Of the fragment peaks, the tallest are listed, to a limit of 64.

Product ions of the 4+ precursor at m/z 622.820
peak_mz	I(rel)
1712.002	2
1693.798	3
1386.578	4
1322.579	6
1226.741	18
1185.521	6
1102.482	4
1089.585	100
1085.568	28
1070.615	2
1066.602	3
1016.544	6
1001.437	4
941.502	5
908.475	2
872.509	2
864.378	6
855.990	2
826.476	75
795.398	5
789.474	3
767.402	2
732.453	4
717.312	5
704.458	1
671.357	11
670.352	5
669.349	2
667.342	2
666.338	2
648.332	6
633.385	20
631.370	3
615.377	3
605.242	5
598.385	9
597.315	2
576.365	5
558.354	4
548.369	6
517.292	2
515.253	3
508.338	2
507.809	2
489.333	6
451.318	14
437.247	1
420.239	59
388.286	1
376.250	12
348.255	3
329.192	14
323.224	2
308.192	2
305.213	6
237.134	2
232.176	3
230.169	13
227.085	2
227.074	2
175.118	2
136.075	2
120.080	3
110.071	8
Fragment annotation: 175.118 (y1); 329.192 (y3); 515.253 (y5); 717.312 (y7); 864.378 (y8); 1001.437 (y9); 1102.482 (y10); 1386.578 (y12); 376.250 (b1); 489.333 (b2); 576.365 (b3); 633.385 (b4); 732.453 (b5); 789.474 (b6); 1185.521 (y11-CH4SO); 1322.579 (y12-CH4SO); 558.354 (b3-H2O); 615.377 (b4-H2O); 872.509 (b7-H2O); 348.255 (a1); 548.369 (a3); 704.458 (a5); 110.071 (imm(H)); 120.080 (imm(F)); 305.213 (cleaved tag)
What it could be: {"(+304.21)-AISGVGTIVHM(+15.99)THFSDADGPR": "99%"}
Formula: C101[13C]7H171N29[15N]2O34S; Intensity explained: 25%; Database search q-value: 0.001; Measured neutral mass: 2487.251 Da

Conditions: Proteins were subjected to digestion with trypsin. The instrument in this experiment was Orbitrap Exploris 480. Note that fragments of known charge are reported as if singly charged.